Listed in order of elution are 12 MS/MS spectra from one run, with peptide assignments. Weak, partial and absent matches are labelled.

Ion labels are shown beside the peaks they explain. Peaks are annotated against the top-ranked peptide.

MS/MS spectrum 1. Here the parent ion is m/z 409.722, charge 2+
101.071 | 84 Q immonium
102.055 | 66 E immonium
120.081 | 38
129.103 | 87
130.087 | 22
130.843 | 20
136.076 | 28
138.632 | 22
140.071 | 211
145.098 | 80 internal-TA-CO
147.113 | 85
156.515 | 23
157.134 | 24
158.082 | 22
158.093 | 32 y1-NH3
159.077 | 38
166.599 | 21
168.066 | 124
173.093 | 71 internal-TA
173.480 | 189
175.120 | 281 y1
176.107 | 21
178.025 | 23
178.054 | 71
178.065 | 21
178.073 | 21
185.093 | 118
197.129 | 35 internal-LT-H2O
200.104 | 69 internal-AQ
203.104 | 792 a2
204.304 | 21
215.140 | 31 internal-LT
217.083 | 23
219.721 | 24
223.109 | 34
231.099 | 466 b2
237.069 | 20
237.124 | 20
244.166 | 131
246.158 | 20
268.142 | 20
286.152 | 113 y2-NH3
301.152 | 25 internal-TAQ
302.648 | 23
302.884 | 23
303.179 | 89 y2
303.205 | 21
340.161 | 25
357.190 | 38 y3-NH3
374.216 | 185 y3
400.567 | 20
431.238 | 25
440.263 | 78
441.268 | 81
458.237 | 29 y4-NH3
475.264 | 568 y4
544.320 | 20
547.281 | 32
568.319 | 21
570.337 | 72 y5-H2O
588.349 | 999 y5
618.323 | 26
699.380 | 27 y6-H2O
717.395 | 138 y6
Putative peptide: TELTAQR (prob. 0.99)

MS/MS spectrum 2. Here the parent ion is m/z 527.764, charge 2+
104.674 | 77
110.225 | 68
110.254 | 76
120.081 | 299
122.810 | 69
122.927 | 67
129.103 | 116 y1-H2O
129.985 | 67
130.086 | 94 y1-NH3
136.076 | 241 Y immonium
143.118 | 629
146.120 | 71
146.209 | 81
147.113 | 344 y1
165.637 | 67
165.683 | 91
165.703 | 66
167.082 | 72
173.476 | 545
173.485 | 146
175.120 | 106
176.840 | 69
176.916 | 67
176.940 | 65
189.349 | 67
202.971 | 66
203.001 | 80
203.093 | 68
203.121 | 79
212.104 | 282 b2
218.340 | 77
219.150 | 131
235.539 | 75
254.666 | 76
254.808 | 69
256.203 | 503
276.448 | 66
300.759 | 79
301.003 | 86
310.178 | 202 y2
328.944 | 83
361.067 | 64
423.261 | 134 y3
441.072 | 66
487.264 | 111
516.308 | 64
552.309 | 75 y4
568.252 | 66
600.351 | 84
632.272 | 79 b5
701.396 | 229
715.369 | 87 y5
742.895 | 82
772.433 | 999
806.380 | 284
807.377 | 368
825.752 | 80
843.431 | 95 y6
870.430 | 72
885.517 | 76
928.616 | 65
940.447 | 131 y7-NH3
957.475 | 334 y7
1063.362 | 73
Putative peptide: PNQYEIYK (prob. 0.99)

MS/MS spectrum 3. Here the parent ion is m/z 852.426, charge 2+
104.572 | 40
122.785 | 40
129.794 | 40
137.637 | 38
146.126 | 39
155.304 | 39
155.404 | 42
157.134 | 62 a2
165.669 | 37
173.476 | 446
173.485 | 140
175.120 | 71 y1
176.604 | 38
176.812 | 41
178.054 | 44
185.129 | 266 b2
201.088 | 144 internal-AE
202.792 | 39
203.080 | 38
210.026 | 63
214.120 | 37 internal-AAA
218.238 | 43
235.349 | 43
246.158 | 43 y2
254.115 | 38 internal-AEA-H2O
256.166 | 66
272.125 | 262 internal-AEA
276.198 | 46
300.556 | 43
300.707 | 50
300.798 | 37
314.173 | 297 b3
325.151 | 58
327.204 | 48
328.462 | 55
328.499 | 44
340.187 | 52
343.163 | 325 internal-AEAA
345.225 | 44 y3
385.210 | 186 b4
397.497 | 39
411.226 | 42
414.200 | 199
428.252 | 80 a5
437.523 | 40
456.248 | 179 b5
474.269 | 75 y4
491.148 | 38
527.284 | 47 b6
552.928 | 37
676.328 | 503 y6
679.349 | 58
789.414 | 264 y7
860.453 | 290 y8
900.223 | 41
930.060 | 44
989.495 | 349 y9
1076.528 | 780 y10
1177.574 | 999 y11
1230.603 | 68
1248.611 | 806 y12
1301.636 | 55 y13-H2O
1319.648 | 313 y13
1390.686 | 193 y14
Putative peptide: IAEAAATSEAISDEVAR (prob. 0.99)

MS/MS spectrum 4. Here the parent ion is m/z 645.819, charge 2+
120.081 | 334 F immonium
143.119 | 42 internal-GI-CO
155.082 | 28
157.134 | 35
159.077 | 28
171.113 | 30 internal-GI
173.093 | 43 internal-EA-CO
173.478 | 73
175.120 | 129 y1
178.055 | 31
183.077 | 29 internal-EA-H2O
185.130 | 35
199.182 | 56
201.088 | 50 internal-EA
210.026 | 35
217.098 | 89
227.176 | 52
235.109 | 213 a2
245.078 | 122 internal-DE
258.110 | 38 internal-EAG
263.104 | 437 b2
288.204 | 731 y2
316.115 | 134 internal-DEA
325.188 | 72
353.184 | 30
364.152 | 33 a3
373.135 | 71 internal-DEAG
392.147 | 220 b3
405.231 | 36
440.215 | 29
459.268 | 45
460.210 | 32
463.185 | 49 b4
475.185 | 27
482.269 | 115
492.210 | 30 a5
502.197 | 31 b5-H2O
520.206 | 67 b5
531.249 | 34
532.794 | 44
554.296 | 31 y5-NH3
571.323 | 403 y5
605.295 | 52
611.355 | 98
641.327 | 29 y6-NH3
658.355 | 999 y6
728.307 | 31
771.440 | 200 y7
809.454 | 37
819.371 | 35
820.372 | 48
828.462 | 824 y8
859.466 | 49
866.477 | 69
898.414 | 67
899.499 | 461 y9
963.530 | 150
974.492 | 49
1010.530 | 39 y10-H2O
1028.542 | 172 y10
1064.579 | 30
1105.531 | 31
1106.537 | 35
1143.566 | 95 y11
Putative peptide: FDEAGISPADIR (prob. 0.99)

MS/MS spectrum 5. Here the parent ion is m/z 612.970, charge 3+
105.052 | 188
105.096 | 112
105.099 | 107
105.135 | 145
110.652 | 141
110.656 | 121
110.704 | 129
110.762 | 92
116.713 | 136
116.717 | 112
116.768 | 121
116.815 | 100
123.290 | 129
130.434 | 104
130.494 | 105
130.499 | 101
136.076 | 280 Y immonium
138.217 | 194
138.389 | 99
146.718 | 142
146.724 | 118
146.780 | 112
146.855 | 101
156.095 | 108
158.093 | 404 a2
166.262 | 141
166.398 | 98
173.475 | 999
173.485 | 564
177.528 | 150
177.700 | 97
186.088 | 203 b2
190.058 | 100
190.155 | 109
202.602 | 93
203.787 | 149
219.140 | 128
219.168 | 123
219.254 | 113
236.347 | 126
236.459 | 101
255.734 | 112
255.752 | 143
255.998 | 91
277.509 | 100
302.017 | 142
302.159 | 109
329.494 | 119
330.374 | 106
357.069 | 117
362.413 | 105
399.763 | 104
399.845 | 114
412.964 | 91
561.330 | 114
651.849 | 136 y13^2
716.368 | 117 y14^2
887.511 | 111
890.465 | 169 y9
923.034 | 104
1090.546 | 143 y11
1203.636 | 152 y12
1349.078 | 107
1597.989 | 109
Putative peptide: NAGYEVIEASDGKDALGK (prob. 0.90)

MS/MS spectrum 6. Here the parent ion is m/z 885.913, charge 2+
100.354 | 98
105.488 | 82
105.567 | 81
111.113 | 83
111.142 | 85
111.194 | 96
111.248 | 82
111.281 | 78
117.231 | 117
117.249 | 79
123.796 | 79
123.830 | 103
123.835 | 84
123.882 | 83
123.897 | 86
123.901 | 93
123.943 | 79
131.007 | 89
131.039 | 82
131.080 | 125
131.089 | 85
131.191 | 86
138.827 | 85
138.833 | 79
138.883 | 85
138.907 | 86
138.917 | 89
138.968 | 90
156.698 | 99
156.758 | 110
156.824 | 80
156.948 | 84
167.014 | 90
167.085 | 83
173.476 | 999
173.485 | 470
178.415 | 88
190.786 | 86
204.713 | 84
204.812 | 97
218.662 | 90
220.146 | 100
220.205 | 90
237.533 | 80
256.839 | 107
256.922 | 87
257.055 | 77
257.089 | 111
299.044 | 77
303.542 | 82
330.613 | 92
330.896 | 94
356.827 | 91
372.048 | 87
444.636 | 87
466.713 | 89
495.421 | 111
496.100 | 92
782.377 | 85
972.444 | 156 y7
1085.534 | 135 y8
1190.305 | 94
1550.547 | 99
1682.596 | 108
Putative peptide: DAEQELIYDEFKDR (prob. 0.60)

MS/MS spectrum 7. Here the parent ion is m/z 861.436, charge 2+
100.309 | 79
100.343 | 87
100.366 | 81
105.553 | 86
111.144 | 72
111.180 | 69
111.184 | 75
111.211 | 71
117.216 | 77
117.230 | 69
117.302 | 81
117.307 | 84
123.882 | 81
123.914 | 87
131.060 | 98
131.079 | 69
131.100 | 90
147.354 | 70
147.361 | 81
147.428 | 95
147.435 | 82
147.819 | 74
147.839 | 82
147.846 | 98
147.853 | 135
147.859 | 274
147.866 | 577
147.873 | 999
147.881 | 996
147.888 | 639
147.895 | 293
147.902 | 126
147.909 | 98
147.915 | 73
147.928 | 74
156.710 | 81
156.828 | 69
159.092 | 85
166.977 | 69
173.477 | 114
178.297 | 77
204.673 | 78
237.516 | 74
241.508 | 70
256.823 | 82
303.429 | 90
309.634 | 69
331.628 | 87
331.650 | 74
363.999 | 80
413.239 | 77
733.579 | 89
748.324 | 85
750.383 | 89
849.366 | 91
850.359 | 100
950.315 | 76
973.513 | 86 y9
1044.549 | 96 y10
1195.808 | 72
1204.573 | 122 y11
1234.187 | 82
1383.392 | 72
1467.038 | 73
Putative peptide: GVTFIC(cam)ANTDVQALGR (prob. 0.60)

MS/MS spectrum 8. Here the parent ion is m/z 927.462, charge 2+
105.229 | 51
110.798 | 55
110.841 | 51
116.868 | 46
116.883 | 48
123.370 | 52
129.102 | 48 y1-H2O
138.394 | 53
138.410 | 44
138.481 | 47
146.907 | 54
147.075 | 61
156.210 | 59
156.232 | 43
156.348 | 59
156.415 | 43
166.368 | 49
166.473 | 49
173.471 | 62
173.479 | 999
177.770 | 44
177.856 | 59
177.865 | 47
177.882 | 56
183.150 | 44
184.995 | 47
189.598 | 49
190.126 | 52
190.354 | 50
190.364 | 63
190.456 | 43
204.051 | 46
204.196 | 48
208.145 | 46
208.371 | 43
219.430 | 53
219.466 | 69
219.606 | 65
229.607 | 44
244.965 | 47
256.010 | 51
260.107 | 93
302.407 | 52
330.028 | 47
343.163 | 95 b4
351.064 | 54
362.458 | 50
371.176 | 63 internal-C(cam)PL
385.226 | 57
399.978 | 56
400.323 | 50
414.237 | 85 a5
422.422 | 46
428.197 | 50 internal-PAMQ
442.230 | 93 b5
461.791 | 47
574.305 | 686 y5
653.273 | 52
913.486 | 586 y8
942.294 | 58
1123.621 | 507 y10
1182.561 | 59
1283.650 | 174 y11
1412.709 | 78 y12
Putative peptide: GDLGVEC(cam)PLPELPAMQK (prob. 0.90)

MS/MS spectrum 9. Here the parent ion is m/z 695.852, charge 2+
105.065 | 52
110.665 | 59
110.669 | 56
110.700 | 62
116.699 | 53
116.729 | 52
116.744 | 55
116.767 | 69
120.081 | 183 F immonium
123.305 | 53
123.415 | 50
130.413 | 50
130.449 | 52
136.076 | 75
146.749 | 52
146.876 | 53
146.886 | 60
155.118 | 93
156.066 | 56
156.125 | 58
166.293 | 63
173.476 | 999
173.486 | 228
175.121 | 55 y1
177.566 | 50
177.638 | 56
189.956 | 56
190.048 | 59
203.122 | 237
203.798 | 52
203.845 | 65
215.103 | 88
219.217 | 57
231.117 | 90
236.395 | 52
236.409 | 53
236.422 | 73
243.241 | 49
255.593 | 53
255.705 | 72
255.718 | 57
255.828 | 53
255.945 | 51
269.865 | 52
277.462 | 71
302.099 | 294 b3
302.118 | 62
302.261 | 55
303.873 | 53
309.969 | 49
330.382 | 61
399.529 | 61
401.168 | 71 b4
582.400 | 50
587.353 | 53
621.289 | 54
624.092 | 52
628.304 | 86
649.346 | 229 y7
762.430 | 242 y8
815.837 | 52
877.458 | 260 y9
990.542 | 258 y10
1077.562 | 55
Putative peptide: ADDVLDLGFAAGAR (prob. 0.90)

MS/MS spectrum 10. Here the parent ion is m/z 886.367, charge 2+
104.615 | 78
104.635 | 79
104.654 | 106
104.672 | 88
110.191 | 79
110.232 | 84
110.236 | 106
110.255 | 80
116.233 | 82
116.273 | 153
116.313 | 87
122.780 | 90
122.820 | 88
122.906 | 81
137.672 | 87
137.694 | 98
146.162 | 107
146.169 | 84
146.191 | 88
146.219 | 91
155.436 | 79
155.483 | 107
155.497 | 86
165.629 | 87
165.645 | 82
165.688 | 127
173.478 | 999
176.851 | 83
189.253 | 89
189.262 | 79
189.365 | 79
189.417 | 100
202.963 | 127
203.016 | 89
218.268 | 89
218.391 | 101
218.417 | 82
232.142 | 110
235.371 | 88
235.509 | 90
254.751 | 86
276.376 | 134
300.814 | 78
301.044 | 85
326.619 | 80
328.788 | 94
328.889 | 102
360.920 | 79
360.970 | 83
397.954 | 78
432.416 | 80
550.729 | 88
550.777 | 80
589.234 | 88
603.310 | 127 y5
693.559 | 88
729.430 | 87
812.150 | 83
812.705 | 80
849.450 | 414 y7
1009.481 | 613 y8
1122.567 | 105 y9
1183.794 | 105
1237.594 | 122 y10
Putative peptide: DDGSC(cam)DLC(cam)FVEEVAR (prob. 0.90)

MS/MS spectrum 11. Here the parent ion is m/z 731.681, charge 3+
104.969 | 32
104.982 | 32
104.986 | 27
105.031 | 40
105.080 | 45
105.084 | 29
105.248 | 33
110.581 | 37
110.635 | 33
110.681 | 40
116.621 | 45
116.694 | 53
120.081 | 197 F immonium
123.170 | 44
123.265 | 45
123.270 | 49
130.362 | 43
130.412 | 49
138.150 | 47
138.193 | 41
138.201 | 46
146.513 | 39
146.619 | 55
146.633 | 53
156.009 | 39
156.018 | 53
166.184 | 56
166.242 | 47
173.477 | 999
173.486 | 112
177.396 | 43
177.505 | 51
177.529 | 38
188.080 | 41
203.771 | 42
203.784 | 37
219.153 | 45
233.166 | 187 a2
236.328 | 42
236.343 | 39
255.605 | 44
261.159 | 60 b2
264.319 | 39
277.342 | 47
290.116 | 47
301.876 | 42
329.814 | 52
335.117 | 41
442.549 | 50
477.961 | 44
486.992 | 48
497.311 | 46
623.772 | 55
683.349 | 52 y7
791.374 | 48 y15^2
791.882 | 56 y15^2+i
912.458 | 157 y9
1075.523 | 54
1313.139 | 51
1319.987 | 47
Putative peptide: LFTSYGSYNTFTQGVEHGGK (prob. 0.60)

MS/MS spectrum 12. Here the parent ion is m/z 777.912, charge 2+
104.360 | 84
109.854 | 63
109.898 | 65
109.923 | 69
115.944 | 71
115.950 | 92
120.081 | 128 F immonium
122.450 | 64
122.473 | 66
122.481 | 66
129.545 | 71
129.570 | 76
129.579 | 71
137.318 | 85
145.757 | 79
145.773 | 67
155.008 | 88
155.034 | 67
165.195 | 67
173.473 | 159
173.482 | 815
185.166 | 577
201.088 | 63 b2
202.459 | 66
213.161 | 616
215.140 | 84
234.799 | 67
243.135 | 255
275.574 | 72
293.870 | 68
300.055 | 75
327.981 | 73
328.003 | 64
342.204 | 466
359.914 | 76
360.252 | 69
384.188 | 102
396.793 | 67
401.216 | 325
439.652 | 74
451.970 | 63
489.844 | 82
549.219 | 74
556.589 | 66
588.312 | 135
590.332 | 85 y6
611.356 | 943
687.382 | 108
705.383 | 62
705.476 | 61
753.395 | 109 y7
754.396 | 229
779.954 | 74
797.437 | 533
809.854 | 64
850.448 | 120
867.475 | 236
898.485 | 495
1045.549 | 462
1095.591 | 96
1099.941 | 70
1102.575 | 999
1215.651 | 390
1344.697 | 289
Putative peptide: EALFDILYGTGISR (prob. 0.60)

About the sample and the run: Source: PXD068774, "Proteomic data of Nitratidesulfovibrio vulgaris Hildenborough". Source organism: Nitratidesulfovibrio vulgaris str. Hildenborough. Sample details: strain: Hildenborough DSM 644; material: whole cell pellet; treatment: no sulfamethoxazole; dose: 0 µM; medium: hydrogen, acetate, sulfate; time: day 31, late stationary phase; extract: tryptic digest of crude extract. The enzyme used for digestion was trypsin. Which instrument and fragmentation? Orbitrap Fusion and HCD.